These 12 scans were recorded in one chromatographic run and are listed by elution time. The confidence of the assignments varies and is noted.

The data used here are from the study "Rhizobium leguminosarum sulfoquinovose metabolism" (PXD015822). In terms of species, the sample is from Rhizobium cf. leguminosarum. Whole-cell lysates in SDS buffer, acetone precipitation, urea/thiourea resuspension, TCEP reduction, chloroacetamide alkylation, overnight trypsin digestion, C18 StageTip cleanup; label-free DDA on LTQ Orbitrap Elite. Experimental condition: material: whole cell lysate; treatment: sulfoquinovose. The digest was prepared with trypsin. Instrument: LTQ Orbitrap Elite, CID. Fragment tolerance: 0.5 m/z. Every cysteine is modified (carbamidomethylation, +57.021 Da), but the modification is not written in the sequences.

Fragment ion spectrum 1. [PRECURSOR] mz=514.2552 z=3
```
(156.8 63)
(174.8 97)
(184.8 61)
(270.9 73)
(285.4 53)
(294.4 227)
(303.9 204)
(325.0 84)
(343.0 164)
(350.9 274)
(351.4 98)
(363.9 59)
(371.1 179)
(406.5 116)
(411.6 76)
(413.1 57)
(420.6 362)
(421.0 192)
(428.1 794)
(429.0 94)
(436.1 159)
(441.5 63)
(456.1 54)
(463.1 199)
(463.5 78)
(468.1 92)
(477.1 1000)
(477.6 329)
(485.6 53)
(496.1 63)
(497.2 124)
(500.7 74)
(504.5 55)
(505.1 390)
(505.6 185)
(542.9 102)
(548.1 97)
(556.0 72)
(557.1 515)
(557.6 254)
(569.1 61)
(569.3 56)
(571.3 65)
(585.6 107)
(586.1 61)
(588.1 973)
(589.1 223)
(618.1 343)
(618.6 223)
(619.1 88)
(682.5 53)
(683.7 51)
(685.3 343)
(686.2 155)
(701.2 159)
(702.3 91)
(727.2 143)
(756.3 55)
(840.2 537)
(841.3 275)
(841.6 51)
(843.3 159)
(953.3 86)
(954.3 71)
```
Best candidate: AAGHSSSEIICGPVR
P(correct): 0.90
Marked peaks: 174.8 [y1], 371.1 [y3], 428.1 [y4], 588.1 [y5], 701.2 [y6], 727.2 [b8], 363.9 [b8++], 840.2 [b9], 420.6 [b9++], 953.3 [b10], 477.1 [b10++], 557.1 [b11++], 585.6 [b12++], 463.1 [y8-H2O++], 411.6 [b9-H2O++], 468.1 [b10-H2O++], 548.1 [b11-H2O++], 429.0 [y4 13C], 589.1 [y5 13C], 702.3 [y6 13C], 841.3 [b9 13C]

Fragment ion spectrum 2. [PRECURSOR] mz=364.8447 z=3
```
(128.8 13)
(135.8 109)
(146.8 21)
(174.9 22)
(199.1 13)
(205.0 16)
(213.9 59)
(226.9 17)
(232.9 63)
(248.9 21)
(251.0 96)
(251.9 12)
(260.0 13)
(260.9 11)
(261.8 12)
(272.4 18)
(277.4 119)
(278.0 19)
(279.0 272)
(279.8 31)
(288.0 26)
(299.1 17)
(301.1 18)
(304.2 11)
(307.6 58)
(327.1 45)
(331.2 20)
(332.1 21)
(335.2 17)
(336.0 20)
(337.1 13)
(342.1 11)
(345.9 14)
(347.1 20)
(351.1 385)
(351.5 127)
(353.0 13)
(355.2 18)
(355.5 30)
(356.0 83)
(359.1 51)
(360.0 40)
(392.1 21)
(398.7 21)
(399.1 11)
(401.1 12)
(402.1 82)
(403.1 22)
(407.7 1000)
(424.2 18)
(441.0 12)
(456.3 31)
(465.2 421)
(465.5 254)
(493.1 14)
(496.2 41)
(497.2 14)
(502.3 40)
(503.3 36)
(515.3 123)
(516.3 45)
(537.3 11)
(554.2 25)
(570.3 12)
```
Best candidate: YDIFGHGGAR
P(correct): 0.99
Marked peaks: 554.2 [y6], 277.4 [y6++], 351.1 [y7++], 407.7 [y8++], 465.2 [y9++], 279.0 [b2], 392.1 [b3], 251.0 [a2]

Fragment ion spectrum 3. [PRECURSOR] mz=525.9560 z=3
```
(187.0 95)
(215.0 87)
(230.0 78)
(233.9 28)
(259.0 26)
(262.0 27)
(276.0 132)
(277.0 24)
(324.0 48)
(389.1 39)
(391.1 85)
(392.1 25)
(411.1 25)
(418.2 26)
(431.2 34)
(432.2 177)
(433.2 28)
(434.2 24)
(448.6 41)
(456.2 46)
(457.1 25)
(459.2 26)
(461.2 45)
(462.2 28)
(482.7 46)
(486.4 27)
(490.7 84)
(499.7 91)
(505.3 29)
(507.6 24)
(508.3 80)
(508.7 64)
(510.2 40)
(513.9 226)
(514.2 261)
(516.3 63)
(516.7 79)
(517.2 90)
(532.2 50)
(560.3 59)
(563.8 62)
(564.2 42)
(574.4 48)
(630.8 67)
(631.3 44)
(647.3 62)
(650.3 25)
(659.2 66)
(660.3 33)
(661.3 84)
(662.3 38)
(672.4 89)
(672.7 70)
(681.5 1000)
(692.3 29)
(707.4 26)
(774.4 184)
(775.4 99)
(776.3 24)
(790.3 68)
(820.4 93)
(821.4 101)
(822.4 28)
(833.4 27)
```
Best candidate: TLTLKPSGMSQGTVR
P(correct): 0.99
Marked peaks: 432.2 [y4], 560.3 [y5], 647.3 [y6], 574.4 [y11++], 681.5 [y13++], 215.0 [b2], 672.4 [y13-H2O++], 499.7 [b10-H2O++], 433.2 [y4 13C]

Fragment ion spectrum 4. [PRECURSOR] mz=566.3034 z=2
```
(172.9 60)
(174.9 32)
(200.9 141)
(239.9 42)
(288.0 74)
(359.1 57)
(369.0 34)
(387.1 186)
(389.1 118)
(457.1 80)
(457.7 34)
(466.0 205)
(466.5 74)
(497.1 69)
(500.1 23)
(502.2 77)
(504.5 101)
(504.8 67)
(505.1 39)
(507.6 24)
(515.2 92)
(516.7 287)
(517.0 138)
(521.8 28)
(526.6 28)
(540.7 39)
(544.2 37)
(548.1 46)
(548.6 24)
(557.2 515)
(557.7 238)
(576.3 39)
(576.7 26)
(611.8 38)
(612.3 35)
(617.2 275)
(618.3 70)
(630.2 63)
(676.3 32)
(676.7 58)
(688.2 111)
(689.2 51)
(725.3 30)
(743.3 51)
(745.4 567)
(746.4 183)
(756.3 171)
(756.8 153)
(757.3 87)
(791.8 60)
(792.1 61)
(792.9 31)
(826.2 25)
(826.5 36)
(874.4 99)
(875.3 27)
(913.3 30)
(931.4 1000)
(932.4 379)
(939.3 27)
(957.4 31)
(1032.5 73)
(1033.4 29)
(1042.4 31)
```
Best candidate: VTGEGADLTLR
P(correct): 0.99
Marked peaks: 174.9 [y1], 288.0 [y2], 389.1 [y3], 502.2 [y4], 617.2 [y5], 688.2 [y6], 745.4 [y7], 874.4 [y8], 931.4 [y9], 466.0 [y9++], 1032.5 [y10], 516.7 [y10++], 200.9 [b2], 387.1 [b4], 515.2 [b6], 630.2 [b7], 743.3 [b8], 957.4 [b10], 913.3 [y9-H2O], 369.0 [b4-H2O], 497.1 [b6-H2O], 725.3 [b8-H2O], 826.2 [b9-H2O], 939.3 [b10-H2O], 172.9 [a2], 359.1 [a4], 557.2 [p-H2O++], 618.3 [y5 13C], 689.2 [y6 13C], 746.4 [y7 13C], 875.3 [y8 13C], 932.4 [y9 13C], 1033.4 [y10 13C]

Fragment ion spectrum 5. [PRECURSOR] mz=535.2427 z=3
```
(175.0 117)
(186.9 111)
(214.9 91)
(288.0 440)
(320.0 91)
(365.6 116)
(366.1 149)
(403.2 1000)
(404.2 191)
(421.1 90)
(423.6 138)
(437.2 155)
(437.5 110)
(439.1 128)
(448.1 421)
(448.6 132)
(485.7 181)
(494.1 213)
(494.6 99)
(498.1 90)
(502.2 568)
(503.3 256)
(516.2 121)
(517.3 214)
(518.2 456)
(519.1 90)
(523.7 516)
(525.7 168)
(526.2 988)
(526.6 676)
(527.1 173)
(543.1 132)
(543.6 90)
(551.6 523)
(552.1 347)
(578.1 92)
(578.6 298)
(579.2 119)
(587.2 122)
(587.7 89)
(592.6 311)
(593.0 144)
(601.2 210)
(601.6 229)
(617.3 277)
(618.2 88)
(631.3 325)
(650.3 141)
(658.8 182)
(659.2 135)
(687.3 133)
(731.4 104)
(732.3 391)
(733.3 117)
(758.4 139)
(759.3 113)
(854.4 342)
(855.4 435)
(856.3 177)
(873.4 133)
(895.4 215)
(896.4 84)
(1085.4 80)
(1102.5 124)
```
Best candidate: AEHWYADNDVDLR
P(correct): 0.99
Marked peaks: 175.0 [y1], 288.0 [y2], 403.2 [y3], 502.2 [y4], 617.3 [y5], 731.4 [y6], 366.1 [y6++], 423.6 [y7++], 687.3 [b5], 873.4 [b7], 437.2 [b7++], 494.1 [b8++], 1102.5 [b9], 551.6 [b9++], 601.6 [b10++], 658.8 [b11++], 320.0 [b3-H2O], 1085.4 [b9-NH3], 404.2 [y3 13C], 503.3 [y4 13C], 618.2 [y5 13C]

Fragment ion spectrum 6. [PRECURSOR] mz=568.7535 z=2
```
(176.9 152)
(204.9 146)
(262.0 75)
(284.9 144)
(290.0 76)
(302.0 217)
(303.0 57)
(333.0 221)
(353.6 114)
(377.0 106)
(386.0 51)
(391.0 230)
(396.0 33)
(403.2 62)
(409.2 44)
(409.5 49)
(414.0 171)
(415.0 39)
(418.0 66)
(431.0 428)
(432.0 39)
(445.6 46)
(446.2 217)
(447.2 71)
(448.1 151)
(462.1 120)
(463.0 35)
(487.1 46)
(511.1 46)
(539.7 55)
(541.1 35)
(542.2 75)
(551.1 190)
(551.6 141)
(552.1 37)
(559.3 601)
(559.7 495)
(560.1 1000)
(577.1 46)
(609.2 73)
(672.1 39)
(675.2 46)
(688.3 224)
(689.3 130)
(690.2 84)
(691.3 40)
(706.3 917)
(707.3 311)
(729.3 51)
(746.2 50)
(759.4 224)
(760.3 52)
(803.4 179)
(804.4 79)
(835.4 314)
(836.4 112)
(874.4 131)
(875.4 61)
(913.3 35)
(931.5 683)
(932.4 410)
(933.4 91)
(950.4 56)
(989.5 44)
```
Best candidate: WDEPFATDR
P(correct): 0.99
Marked peaks: 290.0 [y2], 391.0 [y3], 462.1 [y4], 609.2 [y5], 706.3 [y6], 353.6 [y6++], 835.4 [y7], 950.4 [y8], 302.0 [b2], 431.0 [b3], 675.2 [b5], 746.2 [b6], 688.3 [y6-H2O], 403.2 [a3], 560.1 [p-H2O++], 432.0 [b3 13C], 463.0 [y4 13C], 689.3 [y6-H2O 13C], 707.3 [y6 13C], 836.4 [y7 13C]

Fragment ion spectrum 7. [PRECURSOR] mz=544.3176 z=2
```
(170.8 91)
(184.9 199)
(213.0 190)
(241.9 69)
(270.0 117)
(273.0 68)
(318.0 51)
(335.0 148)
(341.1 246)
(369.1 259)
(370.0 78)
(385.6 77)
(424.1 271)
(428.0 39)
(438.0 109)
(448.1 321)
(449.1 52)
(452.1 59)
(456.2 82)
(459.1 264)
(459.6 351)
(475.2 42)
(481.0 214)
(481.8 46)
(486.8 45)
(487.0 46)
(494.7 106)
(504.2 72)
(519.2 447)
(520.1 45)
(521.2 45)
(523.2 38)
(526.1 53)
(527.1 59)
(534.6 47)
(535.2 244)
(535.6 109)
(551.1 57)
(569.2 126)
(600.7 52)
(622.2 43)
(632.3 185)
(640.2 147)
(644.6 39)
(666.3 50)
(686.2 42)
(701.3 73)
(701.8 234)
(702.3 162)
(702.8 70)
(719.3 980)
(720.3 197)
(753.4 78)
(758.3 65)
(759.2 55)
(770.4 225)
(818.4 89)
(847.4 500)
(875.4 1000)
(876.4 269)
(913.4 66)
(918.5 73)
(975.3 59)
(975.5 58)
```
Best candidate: VIGVSLALCR
P(correct): 0.99
Marked peaks: 335.0 [y2], 448.1 [y3], 519.2 [y4], 632.3 [y5], 719.3 [y6], 818.4 [y7], 875.4 [y8], 494.7 [y9++], 213.0 [b2], 270.0 [b3], 369.1 [b4], 456.2 [b5], 569.2 [b6], 640.2 [b7], 753.4 [b8], 913.4 [b9], 318.0 [y2-NH3], 701.3 [y6-H2O], 702.3 [y6-NH3], 551.1 [b6-H2O], 622.2 [b7-H2O], 184.9 [a2], 341.1 [a4], 438.0 [b5-H2O or y8++], 535.2 [p-H2O++], 370.0 [b4 13C], 449.1 [y3 13C], 520.1 [y4 13C], 720.3 [y6 13C], 876.4 [y8 13C]

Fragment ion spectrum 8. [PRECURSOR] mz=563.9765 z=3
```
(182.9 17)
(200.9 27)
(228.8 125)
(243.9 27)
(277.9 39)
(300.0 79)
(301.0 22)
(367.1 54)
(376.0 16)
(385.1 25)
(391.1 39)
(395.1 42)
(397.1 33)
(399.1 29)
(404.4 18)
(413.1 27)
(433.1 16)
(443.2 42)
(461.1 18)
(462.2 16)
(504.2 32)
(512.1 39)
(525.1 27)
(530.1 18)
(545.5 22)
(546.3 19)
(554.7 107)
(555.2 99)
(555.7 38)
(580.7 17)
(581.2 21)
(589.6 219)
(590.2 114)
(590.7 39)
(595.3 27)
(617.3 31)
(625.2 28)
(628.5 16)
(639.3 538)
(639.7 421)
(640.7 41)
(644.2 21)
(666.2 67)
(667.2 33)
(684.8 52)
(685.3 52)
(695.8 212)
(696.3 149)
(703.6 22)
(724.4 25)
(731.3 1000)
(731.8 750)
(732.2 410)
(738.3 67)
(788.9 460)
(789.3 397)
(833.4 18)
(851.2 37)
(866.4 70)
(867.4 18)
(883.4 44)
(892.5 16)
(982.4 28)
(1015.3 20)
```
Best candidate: IDALVEQLYDINKR
P(correct): 0.99
Marked peaks: 589.6 [y9++], 639.3 [y10++], 695.8 [y11++], 731.3 [y12++], 788.9 [y13++], 228.8 [b2]

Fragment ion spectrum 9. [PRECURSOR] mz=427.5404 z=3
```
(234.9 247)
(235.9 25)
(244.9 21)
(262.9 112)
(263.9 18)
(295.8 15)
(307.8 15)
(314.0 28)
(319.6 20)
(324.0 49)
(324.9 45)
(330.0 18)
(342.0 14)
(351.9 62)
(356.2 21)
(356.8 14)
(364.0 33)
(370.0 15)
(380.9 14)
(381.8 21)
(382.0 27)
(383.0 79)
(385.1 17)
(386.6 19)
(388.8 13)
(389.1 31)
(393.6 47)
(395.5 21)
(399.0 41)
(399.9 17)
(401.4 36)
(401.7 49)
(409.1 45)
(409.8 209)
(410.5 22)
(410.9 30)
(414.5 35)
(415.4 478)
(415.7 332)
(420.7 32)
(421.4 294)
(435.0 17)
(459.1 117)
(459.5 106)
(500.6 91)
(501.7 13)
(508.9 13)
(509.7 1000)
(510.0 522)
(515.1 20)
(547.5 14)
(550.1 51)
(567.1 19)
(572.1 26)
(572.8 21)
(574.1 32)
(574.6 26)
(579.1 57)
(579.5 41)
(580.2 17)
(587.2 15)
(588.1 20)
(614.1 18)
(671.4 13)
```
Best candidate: DFTMHVDFLR
P(correct): 0.99
Marked peaks: 550.1 [y4], 393.6 [y6++], 459.1 [y7++], 509.7 [y8++], 262.9 [b2], 364.0 [b3], 500.6 [y8-H2O++], 234.9 [a2], 421.4 [p-H2O+++]

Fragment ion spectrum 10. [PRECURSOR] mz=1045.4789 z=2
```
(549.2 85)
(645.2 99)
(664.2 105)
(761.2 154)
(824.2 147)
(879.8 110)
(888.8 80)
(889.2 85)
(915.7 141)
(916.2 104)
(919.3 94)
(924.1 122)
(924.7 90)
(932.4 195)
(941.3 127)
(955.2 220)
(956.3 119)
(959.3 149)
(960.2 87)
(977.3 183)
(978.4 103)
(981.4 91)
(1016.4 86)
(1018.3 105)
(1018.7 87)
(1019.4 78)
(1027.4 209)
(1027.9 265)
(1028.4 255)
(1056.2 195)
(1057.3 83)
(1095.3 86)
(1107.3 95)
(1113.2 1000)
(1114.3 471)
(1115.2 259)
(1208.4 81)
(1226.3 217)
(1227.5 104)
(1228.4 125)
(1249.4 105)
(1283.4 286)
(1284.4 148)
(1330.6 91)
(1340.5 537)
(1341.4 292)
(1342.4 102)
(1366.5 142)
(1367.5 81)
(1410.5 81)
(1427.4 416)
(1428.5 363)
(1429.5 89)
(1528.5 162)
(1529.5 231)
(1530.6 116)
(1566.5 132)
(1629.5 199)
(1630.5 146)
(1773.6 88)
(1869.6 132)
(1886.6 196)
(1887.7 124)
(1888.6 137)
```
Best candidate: LEAFTTSGGLGTMCDTMLGK
P(correct): 0.99
Marked peaks: 549.2 [y5], 664.2 [y6], 824.2 [y7], 955.2 [y8], 1056.2 [y9], 1113.2 [y10], 1226.3 [y11], 1283.4 [y12], 1340.5 [y13], 1427.4 [y14], 1528.5 [y15], 1629.5 [y16], 888.8 [y17++], 977.3 [b10], 1773.6 [b17], 1886.6 [b18], 1095.3 [y10-H2O], 1208.4 [y11-H2O], 1410.5 [y14-NH3], 645.2 [b6-H2O], 959.3 [b10-H2O], 1107.3 [a12], 956.3 [y8 13C], 960.2 [b10-H2O 13C], 978.4 [b10 13C], 1057.3 [y9 13C], 1114.3 [y10 13C], 1227.5 [y11 13C], 1284.4 [y12 13C], 1341.4 [y13 13C], 1428.5 [y14 13C], 1630.5 [y16 13C], 1887.7 [b18 13C]

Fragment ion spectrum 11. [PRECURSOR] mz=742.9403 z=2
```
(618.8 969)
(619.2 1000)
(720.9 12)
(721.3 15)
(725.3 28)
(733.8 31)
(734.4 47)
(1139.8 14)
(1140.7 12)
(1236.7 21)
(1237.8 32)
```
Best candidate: FTPPIAEATIAILK
P(correct): 0.40
Next best: FTPPLAEATIAILK, probability 0.20
The I/L forms fit the peaks equally well.
Marked peaks (top candidate): 1236.7 [y12], 619.2 [y12++], 733.8 [p-H2O++]

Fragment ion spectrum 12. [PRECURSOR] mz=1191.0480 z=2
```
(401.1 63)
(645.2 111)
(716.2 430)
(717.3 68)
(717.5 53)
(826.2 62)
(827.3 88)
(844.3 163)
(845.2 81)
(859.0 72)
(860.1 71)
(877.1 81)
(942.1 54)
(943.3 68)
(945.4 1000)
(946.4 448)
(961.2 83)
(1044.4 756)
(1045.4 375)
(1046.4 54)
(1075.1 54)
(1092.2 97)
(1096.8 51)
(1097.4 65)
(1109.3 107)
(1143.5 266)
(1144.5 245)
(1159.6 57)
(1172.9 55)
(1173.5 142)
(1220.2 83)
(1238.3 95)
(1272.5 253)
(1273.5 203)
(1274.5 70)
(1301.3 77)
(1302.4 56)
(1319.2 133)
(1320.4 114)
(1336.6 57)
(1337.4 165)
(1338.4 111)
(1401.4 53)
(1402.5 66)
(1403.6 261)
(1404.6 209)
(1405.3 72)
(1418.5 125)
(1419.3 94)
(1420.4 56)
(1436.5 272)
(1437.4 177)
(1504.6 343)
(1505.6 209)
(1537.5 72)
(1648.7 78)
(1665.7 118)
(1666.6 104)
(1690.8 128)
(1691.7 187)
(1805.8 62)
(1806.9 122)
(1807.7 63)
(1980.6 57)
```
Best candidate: TSGSNEDWTMEVVTQAEDLIR
P(correct): 0.99
Marked peaks: 401.1 [y3], 645.2 [y5], 716.2 [y6], 844.3 [y7], 945.4 [y8], 1044.4 [y9], 1143.5 [y10], 1272.5 [y11], 1403.6 [y12], 1504.6 [y13], 1690.8 [y14], 1805.8 [y15], 1097.4 [y19++], 877.1 [b8], 1109.3 [b10], 1238.3 [b11], 1337.4 [b12], 1436.5 [b13], 1537.5 [b14], 1665.7 [b15], 1980.6 [b18], 826.2 [y7-H2O], 827.3 [y7-NH3], 961.2 [b9-NH3], 1092.2 [b10-NH3], 1418.5 [b13-H2O], 1648.7 [b15-NH3], 717.3 [y6 13C], 845.2 [y7 13C], 946.4 [y8 13C], 1045.4 [y9 13C], 1273.5 [y11 13C], 1338.4 [b12 13C], 1404.6 [y12 13C], 1437.4 [b13 13C], 1505.6 [y13 13C], 1666.6 [b15 13C]